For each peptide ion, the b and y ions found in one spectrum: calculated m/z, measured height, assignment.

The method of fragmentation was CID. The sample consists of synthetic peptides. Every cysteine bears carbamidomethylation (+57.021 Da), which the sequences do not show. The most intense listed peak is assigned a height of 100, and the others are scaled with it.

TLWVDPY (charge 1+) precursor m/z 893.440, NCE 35
279.13 (10.0) y2
394.16 (14.0) y3
401.22 (68.0) b3
493.23 (5.0) y4
500.29 (23.0) b4
615.31 (100.0) b5
679.31 (20.0) y5
712.37 (5.0) b6

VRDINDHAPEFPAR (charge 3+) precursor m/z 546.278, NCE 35
175.12 (1.0) y1
343.21 (4.0) y3
358.69 (26.0) y6(2+)
371.20 (3.0) b3
394.21 (7.0) y7(2+)
425.71 (72.0) b7(2+)
461.23 (95.0) b8(2+)
462.74 (6.0) y8(2+)
484.29 (12.0) b4
490.28 (15.0) y4
509.76 (2.0) b9(2+)
520.25 (2.0) y9(2+)
574.28 (5.0) b10(2+)
598.33 (2.0) b5
619.32 (5.0) y5
633.81 (3.0) y11(2+)
647.81 (2.0) b11(2+)
691.33 (3.0) y12(2+)
696.34 (2.0) b12(2+)
713.36 (18.0) b6
716.37 (100.0) y6
731.86 (3.0) b13(2+)
787.41 (12.0) y7
850.42 (6.0) b7
921.45 (10.0) b8

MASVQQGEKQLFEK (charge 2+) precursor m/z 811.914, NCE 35
276.16 (8.0) y2
290.12 (8.0) b3
389.19 (4.0) b4
423.22 (37.0) y3
461.26 (2.0) y7(2+)
480.23 (3.0) b9(2+)
489.77 (2.0) y8(2+)
517.24 (12.0) b5
536.31 (38.0) y4
544.26 (5.0) b10(2+)
553.80 (12.0) y9(2+)
600.81 (8.0) b11(2+)
617.82 (16.0) y10(2+)
645.30 (16.0) b6
664.37 (32.0) y5
667.36 (30.0) y11(2+)
674.34 (8.0) b12(2+)
702.32 (24.0) b7
710.88 (91.0) y12(2+)
738.86 (15.0) b13(2+)
746.39 (28.0) y13(2+)
792.46 (48.0) y6
831.37 (17.0) b8
921.50 (10.0) y7
959.46 (13.0) b9
978.53 (100.0) y8
1087.52 (20.0) b10
1106.58 (41.0) y9
1200.60 (51.0) b11
1234.64 (33.0) y10
1333.71 (6.0) y11
1347.67 (31.0) b12
1420.74 (4.0) y12
1476.72 (23.0) b13
1491.78 (3.0) y13

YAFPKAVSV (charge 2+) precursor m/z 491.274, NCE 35
205.12 (19.0) y2
235.11 (54.0) b2
374.22 (54.0) y7(2+)
382.18 (49.0) b3
432.73 (9.0) b8(2+)
479.23 (1.0) b4
503.32 (3.0) y5
600.37 (100.0) y6
678.36 (2.0) b6
747.44 (84.0) y7
777.43 (38.0) b7
818.48 (5.0) y8
864.46 (22.0) b8